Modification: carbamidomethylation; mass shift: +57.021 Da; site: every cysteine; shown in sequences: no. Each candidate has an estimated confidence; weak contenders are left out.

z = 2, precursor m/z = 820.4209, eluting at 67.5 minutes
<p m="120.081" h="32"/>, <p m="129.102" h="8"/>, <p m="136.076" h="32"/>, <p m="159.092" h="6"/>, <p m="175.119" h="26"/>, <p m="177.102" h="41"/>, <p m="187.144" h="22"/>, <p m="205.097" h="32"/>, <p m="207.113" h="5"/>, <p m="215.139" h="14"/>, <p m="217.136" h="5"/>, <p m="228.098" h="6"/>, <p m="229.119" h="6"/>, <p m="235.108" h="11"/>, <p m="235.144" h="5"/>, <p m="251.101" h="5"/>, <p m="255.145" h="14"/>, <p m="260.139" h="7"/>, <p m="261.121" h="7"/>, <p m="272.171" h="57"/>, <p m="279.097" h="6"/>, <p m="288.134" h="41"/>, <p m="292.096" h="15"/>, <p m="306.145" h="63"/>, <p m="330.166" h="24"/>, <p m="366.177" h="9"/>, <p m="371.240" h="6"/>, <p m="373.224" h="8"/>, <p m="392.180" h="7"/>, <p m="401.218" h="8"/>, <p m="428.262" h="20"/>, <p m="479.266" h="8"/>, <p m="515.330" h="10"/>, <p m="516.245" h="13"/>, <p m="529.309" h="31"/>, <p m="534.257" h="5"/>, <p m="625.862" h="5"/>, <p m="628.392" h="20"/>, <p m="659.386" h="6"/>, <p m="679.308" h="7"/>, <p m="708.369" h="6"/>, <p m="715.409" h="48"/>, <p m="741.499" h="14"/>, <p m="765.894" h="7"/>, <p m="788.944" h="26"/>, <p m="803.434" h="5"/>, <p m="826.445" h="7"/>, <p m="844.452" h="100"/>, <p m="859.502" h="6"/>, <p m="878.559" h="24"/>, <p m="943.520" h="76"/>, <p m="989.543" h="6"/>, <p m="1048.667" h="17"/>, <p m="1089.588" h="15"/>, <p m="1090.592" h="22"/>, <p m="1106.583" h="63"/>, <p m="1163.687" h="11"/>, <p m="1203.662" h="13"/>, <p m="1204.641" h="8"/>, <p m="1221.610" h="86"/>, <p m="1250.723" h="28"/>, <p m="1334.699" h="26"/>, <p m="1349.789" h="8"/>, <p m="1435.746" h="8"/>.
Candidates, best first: no peptide assigned
Measured neutral mass: 1638.827 Da

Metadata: Recorded for this sample: organism: Metallosphaera javensis and Candidatus Micrarchaeota ARM-1; material: whole cells; treatment: co-culture with symbiont ARM-1. The protein sample was treated with trypsin for digestion. How were the spectra acquired? On Orbitrap Exploris 480, using HCD.